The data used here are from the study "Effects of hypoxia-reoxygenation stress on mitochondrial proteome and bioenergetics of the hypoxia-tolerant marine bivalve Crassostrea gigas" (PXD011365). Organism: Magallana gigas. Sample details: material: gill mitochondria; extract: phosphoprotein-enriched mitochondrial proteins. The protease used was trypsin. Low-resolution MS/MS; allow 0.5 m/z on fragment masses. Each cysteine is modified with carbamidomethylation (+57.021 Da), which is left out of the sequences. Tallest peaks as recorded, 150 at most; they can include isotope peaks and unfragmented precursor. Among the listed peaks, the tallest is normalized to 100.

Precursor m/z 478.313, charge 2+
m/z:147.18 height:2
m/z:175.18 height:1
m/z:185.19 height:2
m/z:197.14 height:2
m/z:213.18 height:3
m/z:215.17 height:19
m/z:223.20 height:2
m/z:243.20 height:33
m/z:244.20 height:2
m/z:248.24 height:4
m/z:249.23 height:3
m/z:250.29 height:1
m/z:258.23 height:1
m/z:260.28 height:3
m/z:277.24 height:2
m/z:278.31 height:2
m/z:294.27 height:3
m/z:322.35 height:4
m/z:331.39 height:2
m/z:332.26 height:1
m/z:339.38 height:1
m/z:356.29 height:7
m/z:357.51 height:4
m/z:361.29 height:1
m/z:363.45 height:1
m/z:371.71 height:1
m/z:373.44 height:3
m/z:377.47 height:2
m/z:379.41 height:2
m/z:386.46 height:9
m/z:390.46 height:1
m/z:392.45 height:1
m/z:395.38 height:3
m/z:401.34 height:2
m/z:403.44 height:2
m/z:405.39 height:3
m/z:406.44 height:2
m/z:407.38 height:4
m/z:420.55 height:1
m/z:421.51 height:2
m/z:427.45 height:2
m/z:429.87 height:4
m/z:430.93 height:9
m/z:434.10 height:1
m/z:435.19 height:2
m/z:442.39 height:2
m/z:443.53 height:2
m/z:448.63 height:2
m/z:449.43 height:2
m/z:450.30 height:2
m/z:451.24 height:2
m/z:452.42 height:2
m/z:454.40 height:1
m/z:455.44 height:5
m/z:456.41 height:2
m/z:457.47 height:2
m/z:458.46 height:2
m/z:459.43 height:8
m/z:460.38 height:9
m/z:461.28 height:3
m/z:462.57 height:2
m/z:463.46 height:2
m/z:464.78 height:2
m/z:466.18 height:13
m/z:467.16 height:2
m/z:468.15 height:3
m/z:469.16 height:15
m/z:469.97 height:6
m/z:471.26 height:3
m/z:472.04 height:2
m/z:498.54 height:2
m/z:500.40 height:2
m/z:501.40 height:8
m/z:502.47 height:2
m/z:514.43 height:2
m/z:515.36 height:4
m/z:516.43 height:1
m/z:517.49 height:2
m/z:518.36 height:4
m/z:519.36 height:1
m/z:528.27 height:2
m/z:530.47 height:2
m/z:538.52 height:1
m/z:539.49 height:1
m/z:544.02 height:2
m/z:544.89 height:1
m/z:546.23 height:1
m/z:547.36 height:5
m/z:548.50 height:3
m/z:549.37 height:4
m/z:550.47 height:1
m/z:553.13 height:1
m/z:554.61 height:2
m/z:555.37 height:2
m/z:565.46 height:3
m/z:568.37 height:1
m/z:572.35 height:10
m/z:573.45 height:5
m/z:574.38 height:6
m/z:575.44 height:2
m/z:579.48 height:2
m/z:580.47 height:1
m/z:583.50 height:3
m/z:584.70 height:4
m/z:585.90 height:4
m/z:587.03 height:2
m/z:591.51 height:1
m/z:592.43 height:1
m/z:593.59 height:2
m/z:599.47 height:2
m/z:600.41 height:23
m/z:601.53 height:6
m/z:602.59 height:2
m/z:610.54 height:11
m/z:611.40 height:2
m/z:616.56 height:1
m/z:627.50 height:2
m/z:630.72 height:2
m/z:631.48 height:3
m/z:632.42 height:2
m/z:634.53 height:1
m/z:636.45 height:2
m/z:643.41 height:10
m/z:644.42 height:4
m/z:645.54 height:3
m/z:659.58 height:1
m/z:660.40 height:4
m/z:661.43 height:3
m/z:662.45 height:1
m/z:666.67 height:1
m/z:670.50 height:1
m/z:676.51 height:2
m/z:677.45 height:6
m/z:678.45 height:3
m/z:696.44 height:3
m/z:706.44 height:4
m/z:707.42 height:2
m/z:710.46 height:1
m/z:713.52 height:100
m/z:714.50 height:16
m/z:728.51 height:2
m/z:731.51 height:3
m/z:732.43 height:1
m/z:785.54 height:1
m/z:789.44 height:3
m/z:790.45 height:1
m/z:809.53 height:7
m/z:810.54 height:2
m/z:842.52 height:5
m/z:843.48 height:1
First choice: LEIVQLLK
Reliability: 50%
Other possibilities: LEIVQILK (confidence 50%)
Leucine and isoleucine cannot be told apart here.
Identified fragments, assuming the first: 147.18: y1, 215.17: a2, 243.20: b2, 260.28: y2, 469.16: parent-H2O++, 501.40: y4, 502.47: y4 iso1, 565.46: b5-H2O, 600.41: y5, 601.53: y5 iso1, 696.44: b6, 713.52: y6, 714.50: y6 iso1, 809.53: b7, 810.54: b7 iso1, 842.52: y7, 843.48: y7 iso1